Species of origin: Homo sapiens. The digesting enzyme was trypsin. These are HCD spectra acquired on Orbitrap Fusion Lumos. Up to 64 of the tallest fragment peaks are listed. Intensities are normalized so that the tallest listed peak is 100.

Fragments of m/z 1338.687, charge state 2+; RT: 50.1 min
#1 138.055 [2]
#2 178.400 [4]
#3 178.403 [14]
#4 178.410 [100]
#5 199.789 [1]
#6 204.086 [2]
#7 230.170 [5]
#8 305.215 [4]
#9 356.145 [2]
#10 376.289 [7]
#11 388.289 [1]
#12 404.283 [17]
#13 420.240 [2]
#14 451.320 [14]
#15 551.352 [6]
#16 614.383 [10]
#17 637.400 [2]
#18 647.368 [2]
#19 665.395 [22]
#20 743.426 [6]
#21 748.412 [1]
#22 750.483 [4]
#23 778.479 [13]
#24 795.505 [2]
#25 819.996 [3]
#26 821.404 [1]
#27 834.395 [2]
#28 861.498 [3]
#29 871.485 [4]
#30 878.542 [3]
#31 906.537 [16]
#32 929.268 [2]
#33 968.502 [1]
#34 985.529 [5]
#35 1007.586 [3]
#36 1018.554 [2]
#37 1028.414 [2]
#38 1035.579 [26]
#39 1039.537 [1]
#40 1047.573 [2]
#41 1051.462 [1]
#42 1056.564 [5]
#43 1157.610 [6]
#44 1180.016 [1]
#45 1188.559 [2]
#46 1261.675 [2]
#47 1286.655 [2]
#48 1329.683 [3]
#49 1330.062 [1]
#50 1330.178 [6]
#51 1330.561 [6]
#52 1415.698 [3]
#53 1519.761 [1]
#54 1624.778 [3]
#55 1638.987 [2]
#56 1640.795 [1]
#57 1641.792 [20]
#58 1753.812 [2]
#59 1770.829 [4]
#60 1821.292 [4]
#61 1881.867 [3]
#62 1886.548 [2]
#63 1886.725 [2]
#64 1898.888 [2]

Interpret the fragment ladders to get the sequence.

The precursor, m/z 1338.687 with charge state 2+, has neutral mass 2675.359 Da.

y ions read from the C-terminal end; the starting point is water plus a proton (19.018):
y1 451.320: +432.302 = K(+304.21)
y2 614.383: +163.063 = Y
y3 743.426: +129.043 = E
y4 871.485: +128.059 = Q
y5 985.529: +114.044 = N
y6 1056.564: +71.035 = A
y7 1157.610: +101.046 = T
y8 1286.655: +129.045 = E
y9 1415.698: +129.043 = E
y11 1641.792: +226.094 = perhaps E + P (order unknown)
y12 1770.829: +129.037 = E
y13 1898.888: +128.059 = Q
Remaining mass between the last y ion and MH+: 777.48 = an unread stretch

b series from the N-terminal end, starting value H+ (1.007):
b1 404.283: +403.276 = V with the terminal +304.21
b2 551.352: +147.069 = F
b3 665.395: +114.043 = N
b4 778.479: +113.084 = L/I
b5 906.537: +128.058 = Q
b6 1035.579: +129.042 = E
b8 1261.675: +226.096 = perhaps E + P (order unknown)
b10 1519.761: +258.086 = possibly E + E

So far the sequence reads [TMTpro]-VFNLQE<226.096>EETANQEYK[TMTpro], with masses in place of the unread parts. Mass does not tell L from I, so L stands for either.

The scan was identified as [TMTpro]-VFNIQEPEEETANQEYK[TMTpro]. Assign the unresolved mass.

The gap of 226.096 is PE, calculated 226.095.
The whole peptide comes to 2675.358 Da, against 2675.359 measured.

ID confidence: 99%
Ions assigned:
305.215,whole tag
356.145,int. EPE
376.289,a1
404.283,b1
451.320,y1
551.352,b2
614.383,y2
637.400,a3
665.395,b3
743.426,y3
750.483,a4
778.479,b4
821.404,y11++
871.485,y4
878.542,a5
906.537,b5
968.502,y5-NH3
985.529,y5
1007.586,a6
1018.554,b6-NH3
1035.579,b6
1039.537,y6-NH3
1056.564,y6
1157.610,y7
1261.675,b8
1286.655,y8
1329.683,precursor-H2O++
1330.178,precursor-NH3++
1415.698,y9
1519.761,b10
1624.778,y11-NH3
1641.792,y11
1753.812,y12-NH3
1770.829,y12
1881.867,y13-NH3
1898.888,y13